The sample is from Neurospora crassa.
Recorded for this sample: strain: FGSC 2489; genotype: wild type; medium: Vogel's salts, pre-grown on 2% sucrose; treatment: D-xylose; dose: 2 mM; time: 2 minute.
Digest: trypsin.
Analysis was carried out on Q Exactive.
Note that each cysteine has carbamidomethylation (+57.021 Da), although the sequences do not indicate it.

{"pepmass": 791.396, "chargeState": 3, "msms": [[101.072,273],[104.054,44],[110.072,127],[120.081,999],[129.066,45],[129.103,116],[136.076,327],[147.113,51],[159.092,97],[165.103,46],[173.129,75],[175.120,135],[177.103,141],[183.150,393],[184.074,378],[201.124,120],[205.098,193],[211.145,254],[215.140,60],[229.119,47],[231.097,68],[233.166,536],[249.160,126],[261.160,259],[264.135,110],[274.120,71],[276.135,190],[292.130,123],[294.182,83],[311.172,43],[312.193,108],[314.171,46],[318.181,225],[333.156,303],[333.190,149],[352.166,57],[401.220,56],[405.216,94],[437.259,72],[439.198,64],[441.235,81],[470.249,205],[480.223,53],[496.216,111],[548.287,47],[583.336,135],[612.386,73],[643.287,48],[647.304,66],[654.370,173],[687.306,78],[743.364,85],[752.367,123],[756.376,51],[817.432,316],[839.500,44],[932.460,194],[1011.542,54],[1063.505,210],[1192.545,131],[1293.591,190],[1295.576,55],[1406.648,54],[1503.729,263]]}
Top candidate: IFGFQYIPLTEMDYALHGTR (prob. 0.99)
Modifications: none
Formula: C111H162N26O30S
Monoisotopic mass: 2371.1671 Da
Matched intensity: 80%
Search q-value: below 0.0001
Organism: Neurospora crassa
Peak assignments: {"175.120": "y1 +R", "333.190": "y3 +GT", "470.249": "y4 +H", "583.336": "y5 +L", "654.370": "y6 +A", "817.432": "y7 +Y", "932.460": "y8 +D", "1063.505": "y9 +M", "1192.545": "y10 +E", "1293.591": "y11 +T", "647.304": "y11++", "1503.729": "y13 +PL", "752.367": "y13++", "261.160": "b2 +IF", "318.181": "b3 +G", "756.376": "b6 +FQY", "743.364": "y13-H2O++", "233.166": "a2", "177.103": "int. FG-CO", "183.150": "int. IP-CO", "205.098": "int. FG", "211.145": "int. IP", "215.140": "int. LT", "231.097": "int. TE", "264.135": "int. QY-CO", "276.135": "int. FQ", "292.130": "int. QY", "294.182": "int. PLT-H2O", "312.193": "int. PLT", "333.156": "int. GFQ", "352.166": "int. FGF", "405.216": "int. QYI", "439.198": "int. FQY", "441.235": "int. PLTE", "480.223": "int. FGFQ", "687.306": "int. PLTEMD", "101.072": "Q immonium", "104.054": "M immonium", "110.072": "H immonium", "120.081": "F immonium", "136.076": "Y immonium"}